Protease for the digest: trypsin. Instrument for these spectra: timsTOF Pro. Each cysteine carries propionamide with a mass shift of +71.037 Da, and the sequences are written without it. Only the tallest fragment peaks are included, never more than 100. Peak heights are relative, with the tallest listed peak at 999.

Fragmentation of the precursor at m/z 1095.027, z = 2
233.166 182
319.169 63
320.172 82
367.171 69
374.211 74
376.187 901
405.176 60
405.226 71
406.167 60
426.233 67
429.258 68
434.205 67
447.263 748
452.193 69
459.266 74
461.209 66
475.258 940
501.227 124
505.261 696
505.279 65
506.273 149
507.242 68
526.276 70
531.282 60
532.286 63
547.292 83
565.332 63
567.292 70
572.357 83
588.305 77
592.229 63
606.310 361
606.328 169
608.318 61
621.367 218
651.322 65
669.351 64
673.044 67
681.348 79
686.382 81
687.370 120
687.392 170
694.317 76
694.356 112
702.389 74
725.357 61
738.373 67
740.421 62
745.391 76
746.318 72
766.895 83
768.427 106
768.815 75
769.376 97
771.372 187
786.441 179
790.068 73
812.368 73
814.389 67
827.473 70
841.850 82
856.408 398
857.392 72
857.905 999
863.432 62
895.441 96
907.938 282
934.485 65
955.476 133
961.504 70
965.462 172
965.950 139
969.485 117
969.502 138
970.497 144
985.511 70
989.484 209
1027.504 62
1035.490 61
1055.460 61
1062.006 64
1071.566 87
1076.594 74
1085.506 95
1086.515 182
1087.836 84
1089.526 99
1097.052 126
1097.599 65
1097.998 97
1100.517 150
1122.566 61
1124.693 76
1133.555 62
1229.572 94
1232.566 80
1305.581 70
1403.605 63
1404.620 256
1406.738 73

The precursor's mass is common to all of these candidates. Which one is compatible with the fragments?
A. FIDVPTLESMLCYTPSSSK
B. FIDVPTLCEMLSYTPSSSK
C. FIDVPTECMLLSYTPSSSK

The peptide is FIDVPTLCEMLSYTPSSSK (B). Matching b and y ions: 9 for A, 13 for B and 8 for C.

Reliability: very strong
Fragment assignments: 857.91 is y15^2+ | 475.26 is b4 | 376.19 is b3 | 447.26 is a4 | 505.26 is y5 | 856.41 is y8 | 606.31 is y6 | 1086.52 is parent-NH3^2+ | 233.17 is a2 | 786.44 is b7 | 1100.52 is y10 | 969.49 is y9 | 768.43 is b7-H2O | 1089.53 is b9 | 769.38 is y7 | 1229.57 is y11 | 588.31 is y6-H2O | 746.32 is internal-PTLCEM | 461.21 is internal-EMLS | 1403.61 is y12